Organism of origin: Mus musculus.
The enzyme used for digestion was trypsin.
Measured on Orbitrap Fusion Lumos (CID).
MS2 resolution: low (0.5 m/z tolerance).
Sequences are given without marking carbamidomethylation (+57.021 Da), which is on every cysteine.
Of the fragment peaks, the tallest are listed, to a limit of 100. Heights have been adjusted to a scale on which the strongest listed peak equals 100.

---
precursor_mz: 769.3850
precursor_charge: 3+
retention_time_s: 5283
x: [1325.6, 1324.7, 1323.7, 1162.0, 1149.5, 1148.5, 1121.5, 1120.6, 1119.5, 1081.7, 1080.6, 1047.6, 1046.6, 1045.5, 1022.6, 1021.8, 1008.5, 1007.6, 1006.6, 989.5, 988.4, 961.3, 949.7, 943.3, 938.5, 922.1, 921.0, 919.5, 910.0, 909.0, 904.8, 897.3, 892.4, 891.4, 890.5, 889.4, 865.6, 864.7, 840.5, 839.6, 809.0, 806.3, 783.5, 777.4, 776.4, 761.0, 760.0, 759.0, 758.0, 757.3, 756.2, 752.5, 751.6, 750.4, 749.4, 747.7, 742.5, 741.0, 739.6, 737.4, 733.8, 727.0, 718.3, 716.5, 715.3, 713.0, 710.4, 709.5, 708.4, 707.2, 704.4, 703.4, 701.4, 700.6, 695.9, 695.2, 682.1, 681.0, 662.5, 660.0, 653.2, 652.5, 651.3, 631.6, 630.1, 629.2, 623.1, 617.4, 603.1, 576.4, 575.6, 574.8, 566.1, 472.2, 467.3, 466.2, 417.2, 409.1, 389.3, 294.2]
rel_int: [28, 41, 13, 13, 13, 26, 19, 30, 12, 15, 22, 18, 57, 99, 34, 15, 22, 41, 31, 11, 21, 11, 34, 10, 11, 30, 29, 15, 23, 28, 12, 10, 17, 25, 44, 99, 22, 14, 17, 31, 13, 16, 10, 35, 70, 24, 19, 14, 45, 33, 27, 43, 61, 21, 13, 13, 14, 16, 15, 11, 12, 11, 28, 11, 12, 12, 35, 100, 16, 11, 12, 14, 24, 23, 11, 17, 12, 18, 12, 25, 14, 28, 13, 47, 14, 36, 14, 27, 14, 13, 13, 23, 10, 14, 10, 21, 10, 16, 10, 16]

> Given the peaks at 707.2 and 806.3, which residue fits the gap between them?
gap=99.1; residue=valine (V); residue mass=99.1

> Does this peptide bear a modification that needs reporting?
None.

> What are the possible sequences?
EREEYVLNDIGVIFYGDFK - firm

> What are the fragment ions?
mz,ion
709.5,b12++
1045.5,y9
889.4,y7
776.4,y6
1046.6,y9 M+1
631.6,b10++
890.5,y7 M+1
629.2,y5
777.4,y6 M+1
949.7,b16++
839.6,b14++
921.0,b15++
1148.5,b9
660.0,b11++
574.8,b9++
466.2,y4
988.4,y8
294.2,y2
409.1,y3
806.3,b6
919.5,b7
630.1,y5 M+1
1149.5,b9 M+1
989.5,y8 M+1
707.2,b5